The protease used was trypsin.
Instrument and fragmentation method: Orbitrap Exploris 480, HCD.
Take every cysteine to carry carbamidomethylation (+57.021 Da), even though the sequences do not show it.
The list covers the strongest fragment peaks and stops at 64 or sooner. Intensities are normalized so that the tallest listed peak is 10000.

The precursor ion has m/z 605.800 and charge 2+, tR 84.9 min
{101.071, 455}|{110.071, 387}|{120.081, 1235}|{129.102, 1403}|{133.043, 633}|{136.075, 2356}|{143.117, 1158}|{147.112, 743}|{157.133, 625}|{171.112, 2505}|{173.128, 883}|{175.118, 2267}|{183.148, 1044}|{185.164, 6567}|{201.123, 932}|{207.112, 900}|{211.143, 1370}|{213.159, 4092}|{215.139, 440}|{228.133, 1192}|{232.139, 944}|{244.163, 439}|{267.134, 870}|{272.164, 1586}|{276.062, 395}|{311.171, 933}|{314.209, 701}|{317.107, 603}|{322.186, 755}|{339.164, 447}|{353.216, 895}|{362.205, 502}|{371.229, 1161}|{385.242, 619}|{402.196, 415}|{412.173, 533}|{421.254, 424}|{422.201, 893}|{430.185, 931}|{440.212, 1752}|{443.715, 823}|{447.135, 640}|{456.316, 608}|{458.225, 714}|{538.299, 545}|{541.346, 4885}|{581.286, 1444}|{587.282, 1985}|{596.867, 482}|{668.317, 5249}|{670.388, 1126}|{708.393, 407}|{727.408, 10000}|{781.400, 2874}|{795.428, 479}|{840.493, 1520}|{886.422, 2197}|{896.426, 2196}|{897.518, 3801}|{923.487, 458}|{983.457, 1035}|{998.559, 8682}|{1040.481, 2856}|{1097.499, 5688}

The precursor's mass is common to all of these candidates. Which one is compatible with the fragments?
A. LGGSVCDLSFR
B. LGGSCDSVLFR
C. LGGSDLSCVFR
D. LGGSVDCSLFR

Answer: C
Match counts for b and y ions: 8 for A, 8 for B, 12 for C and 8 for D.

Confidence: high
Fragment matches: 120.081 is imm F, 133.043 is imm C(cam), 143.117 is a2, 171.112 is b2, 175.118 is y1, 228.133 is b3, 317.107 is GGSD internal, 322.186 is y2, 421.254 is y3, 581.286 is y4, 668.317 is y5, 781.400 is y6, 896.426 is y7, 983.457 is y8, 1040.481 is y9, 1097.499 is y10
Probable co-eluting peptide: LVTGIGEPLVGR [z=2] - 213.159 is b2, 232.139 is y2, 314.209 is b3, 371.229 is b4, 541.346 is y5, 670.388 is y6, 727.408 is y7, 840.493 is y8, 897.518 is y9, 998.559 is y10